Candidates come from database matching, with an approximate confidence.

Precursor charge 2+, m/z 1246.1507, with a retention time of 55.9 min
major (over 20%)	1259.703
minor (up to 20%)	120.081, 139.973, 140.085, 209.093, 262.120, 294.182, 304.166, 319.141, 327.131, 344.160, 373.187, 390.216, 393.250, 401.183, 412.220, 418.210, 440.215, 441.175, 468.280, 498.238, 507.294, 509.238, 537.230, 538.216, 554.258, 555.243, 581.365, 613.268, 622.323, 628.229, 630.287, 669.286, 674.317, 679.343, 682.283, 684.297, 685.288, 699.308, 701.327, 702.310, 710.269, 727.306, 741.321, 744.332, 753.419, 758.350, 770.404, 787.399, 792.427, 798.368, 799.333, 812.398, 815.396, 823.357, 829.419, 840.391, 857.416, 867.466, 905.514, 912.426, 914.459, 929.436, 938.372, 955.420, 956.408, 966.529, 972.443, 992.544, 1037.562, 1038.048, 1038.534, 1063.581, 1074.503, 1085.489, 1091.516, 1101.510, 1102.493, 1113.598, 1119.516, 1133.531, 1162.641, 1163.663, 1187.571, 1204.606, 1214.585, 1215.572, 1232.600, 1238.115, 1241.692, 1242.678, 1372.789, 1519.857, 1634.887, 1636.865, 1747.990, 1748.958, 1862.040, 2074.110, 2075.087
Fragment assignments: immonium F = 120.081 | int. FN = 262.120 | y2 = 294.182 | b3 = 304.166 | int. GFN = 319.141 | int. NPD = 327.131 | a4 = 390.216 | y3 = 393.250 | b4-17 = 401.183 | b4 = 418.210 | int. PDNI = 440.215 | int. NPDN = 441.175 | int. PVASL = 468.280 | b5-17 = 498.238 | y4 = 507.294 | int. PDNID = 555.243 | int. PVASLL = 581.365 | b6-17 = 613.268 | y5 = 622.323 | b6 = 630.287 | y6 = 679.343 | int. PDNIDF = 702.310 | b7-17 = 727.306 | b7 = 744.332 | y7 = 792.427 | a8 = 829.419 | b8-17 = 840.391 | b8 = 857.416 | y8 = 905.514 | b9-17 = 955.420 | b9 = 972.443 | y9 = 992.544 | y19(2+) = 1037.562 | y10 = 1063.581 | a10 = 1091.516 | b10-18 = 1101.510 | b10-17 = 1102.493 | b10 = 1119.516 | y11 = 1162.641 | a11 = 1204.606 | b11-18 = 1214.585 | b11-17 = 1215.572 | b11 = 1232.600 | y12-18 = 1241.692 | y12-17 = 1242.678 | y12 = 1259.703 | y13 = 1372.789 | y14 = 1519.857 | y15 = 1634.887 | y16 = 1747.990 | y19 = 2074.110
Best candidate: VGFNPDNIDFIPVASLLGDNVFK, secure, 99%
Modifications: none
Molecular formula: C116H175N27O34
Monoisotopic mass: 2490.2795 Da
Precursor error: +3.0 ppm
Share of listed intensity explained: 75%
Bond coverage: 18 of 22
Protein: Elongation factor 1-alpha (tuf, Q6LXI1)
Location: 176-198
Species: Methanococcus maripaludis
Specificity: one end was not made by the enzyme
Order not fixed by the main ion series: V1-F3, P5-D6, F22-K23

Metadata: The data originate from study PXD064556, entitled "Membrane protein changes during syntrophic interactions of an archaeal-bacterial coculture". Organisms in this study: Nitratidesulfovibrio vulgaris str. Hildenborough and Methanococcus maripaludis S2. Sample conditions: treatment: monoculture; material: whole cells; medium: CCMA medium, anaerobic, 37 °C; time: stationary phase. Peptides were produced with trypsin as the protease. Fragmentation: HCD; instrument: Orbitrap Exploris 480.